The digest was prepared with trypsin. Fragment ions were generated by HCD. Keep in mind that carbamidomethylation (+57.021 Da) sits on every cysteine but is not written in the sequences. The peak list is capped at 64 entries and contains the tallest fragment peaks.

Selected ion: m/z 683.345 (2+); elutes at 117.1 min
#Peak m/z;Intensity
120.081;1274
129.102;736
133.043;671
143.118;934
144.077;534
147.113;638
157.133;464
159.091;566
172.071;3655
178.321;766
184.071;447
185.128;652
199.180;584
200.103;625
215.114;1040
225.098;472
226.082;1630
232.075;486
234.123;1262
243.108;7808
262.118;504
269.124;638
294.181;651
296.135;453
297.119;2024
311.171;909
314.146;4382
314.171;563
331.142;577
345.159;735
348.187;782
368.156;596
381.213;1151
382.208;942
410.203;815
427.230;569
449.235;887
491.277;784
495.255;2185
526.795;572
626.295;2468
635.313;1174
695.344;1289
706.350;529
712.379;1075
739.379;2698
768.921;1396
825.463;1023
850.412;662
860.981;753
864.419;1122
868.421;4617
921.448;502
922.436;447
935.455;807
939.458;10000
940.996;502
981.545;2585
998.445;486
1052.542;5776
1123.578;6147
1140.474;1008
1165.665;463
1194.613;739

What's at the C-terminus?
The residue is lysine (K).

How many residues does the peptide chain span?
Residue count: 13.

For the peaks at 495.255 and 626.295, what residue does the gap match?
The distance between the peaks is 131.040, which fits the residue mass of methionine (M), 131.040.

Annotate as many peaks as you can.
147.113 -> y(1), 294.181 -> y(2), 381.213 -> y(3), 495.255 -> y(4), 626.295 -> y(5), 739.379 -> y(6), 868.421 -> y(7), 939.458 -> y(8), 1052.542 -> y(9), 1123.578 -> y(10), 1194.613 -> y(11), 172.071 -> b(2), 243.108 -> b(3), 314.146 -> b(4), 427.230 -> b(5), 129.102 -> y(1)-H2O, 850.412 -> y(7)-H2O, 921.448 -> y(8)-H2O, 922.436 -> y(8)-NH3, 225.098 -> b(3)-H2O, 226.082 -> b(3)-NH3, 296.135 -> b(4)-H2O, 297.119 -> b(4)-NH3, 410.203 -> b(5)-NH3, 144.077 -> a(2), 215.114 -> a(3), 157.133 -> int(AL-CO), 185.128 -> int(AL), 200.103 -> int(GAA), 314.171 -> int(LAE), 120.081 -> immonium F

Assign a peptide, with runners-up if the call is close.
NGAALAELMNSFK
Estimated probability: 0.99
Not ruled out: none in contention
Apparently also in the isolation window: NFNWAHLDIAGTAWTSGGK, 3+, precursor 682.67. Ions: 262.118 -> b(2), 348.187 -> y(4), 449.235 -> y(5), 635.313 -> y(6), 706.350 -> y(7), 864.419 -> y(9), 935.455 -> y(10), 998.445 -> b(8)